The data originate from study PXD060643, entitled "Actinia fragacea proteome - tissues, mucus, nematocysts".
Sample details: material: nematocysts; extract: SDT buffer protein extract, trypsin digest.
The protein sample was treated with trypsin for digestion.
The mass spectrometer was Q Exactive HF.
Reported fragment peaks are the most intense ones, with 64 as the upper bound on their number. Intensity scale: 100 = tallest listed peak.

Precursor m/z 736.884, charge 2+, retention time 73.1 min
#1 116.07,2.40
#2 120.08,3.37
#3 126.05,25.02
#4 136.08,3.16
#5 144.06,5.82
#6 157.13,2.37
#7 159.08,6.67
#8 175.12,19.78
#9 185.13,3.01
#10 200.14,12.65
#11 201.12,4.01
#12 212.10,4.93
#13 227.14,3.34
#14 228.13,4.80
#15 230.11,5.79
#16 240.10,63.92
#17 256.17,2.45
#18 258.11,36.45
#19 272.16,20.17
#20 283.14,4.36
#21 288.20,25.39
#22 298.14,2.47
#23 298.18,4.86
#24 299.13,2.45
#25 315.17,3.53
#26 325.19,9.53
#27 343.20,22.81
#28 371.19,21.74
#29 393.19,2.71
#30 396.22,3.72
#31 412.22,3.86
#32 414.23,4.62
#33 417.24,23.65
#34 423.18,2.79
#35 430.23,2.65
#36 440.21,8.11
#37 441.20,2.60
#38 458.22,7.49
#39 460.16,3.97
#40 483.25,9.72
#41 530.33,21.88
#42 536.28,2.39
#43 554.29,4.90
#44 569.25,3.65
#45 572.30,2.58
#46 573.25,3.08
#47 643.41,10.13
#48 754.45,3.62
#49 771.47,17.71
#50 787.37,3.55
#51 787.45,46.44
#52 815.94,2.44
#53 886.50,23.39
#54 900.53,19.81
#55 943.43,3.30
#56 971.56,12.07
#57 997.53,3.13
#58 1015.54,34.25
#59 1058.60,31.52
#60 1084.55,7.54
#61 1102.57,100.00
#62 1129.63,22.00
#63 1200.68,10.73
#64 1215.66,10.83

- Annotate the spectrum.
  m/z 175.12: y1 +R
m/z 288.20: y2 +L
m/z 417.24: y3 +E
m/z 530.33: y4 +L
m/z 643.41: y5 +I
m/z 771.47: y6 +Q
m/z 886.50: y7 +D
m/z 1015.54: y8 +E
m/z 1102.57: y9 +S
m/z 1215.66: y10 +L
m/z 144.06: b1 +(+42.01)-T
m/z 258.11: b2 +N
m/z 371.19: b3 +L
m/z 458.22: b4 +S
m/z 943.43: b8
m/z 754.45: y6-NH3
m/z 997.53: y8-H2O
m/z 1084.55: y9-H2O
m/z 240.10: b2-H2O
m/z 440.21: b4-H2O
m/z 441.20: b4-NH3
m/z 569.25: b5-H2O
m/z 116.07: a1
m/z 230.11: a2
m/z 343.20: a3
m/z 430.23: a4
m/z 200.14: int. NL-CO
m/z 201.12: int. LS
m/z 228.13: int. NL
m/z 315.17: int. NLS
m/z 460.16: int. SEDQ

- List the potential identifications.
    (+42.01)-TNLSEDQILELR - high